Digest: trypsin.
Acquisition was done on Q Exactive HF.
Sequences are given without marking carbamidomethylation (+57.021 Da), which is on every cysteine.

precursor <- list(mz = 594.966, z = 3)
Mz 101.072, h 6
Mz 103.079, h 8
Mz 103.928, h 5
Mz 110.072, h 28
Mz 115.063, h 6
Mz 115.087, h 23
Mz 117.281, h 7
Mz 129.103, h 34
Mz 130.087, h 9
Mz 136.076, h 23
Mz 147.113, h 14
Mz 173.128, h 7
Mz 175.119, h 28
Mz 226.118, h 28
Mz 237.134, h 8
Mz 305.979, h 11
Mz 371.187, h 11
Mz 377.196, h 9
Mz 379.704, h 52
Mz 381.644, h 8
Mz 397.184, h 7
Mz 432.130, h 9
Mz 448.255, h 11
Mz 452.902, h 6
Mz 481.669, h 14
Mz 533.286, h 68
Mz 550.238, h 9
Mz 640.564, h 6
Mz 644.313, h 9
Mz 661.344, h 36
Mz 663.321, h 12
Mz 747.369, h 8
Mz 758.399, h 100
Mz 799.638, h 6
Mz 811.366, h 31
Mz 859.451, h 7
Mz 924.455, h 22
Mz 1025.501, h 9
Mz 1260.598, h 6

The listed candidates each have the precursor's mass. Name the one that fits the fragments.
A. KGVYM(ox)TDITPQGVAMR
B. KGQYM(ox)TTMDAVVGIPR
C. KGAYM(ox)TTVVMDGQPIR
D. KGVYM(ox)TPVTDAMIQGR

Answer: A

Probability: 0.99
What each peak is:
immonium Q 101.072
immonium Y 136.076
y1 175.119
PQ internal 226.118
y7-NH3++ 371.187
y3 377.196
y7++ 379.704
b7-H2O++ 397.184
b4 448.255
y5 533.286
y6-NH3 644.313
y6 661.344
b7-CH4SO 747.369
y7 758.399
b7 811.366
y8 859.451
b8 924.455
b9 1025.501